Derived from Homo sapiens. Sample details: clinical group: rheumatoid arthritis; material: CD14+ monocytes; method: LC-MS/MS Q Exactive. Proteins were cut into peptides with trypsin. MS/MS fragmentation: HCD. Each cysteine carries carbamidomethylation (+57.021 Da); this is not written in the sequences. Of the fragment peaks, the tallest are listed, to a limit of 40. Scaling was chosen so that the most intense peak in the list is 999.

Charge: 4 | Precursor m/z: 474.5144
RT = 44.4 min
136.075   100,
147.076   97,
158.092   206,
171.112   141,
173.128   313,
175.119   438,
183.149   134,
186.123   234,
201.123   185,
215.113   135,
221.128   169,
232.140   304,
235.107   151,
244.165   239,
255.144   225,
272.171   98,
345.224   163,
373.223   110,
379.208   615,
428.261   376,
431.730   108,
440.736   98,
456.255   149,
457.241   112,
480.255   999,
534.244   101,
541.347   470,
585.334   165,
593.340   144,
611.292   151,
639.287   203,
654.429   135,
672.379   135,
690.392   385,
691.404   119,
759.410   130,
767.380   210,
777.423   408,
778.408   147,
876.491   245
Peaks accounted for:
175.119  y1
232.140  y2
379.208  y3
480.255  y4
593.340  y5
690.392  y6
777.423  y7
876.491  y8
201.123  b2
158.092  y1-NH3
215.113  y2-NH3
672.379  y6-H2O
759.410  y7-H2O
173.128  a2
186.123  GK internal
373.223  PFK internal
Matches:
- ISSGKSSPFKVSPLTFGR 99%
PTMs: none
Chemical formula: C86H139N23O25
Share of listed intensity explained: 55%
Cleavages seen: 9 of 17
From protein: Caveolae-associated protein 2 (CAVIN2, O95810)
Location: 282-299
Protein's organism: Homo sapiens
Measured neutral mass: 1894.028 Da
Order not shown by the fragments: I1-S2, S3-K10